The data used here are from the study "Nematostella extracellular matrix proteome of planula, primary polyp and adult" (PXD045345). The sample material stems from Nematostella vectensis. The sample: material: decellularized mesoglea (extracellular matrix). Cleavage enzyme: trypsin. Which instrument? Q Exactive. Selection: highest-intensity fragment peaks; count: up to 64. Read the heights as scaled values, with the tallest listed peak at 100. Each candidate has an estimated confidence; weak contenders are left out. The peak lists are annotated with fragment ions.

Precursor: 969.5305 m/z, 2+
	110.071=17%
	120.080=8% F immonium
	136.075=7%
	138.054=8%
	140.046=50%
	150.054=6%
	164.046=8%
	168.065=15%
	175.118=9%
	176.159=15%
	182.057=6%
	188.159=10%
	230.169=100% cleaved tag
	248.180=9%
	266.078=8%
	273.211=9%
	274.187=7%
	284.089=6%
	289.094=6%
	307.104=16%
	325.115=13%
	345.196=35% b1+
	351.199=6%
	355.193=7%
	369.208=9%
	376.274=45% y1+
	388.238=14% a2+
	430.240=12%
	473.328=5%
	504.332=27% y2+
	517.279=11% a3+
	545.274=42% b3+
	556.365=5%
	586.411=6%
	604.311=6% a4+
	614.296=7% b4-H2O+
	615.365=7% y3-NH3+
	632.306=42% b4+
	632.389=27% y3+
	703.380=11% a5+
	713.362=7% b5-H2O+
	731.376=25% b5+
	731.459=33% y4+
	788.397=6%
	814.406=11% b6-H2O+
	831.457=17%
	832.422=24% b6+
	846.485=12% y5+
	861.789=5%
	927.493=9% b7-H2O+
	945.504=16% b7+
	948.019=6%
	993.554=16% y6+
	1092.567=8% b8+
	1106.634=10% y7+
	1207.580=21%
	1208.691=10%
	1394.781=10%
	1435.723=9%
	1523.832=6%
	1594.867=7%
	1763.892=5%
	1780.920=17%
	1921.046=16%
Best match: (tmt)-DAESVTLFDVQQK(tmt) - almost certain
Formula: C80[13C]8H142N18[15N]2O28
Calculated monoisotopic mass: 1937.0512 Da
Mass error: -2.4 ppm
Bonds covered: 11 of 12
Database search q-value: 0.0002
Source protein: Coatomer subunit alpha (NEMVEDRAFT_v1g187173, A7S9A4)
Protein positions: 471-483
Species: Nematostella vectensis
Neutral mass: 1937.046 Da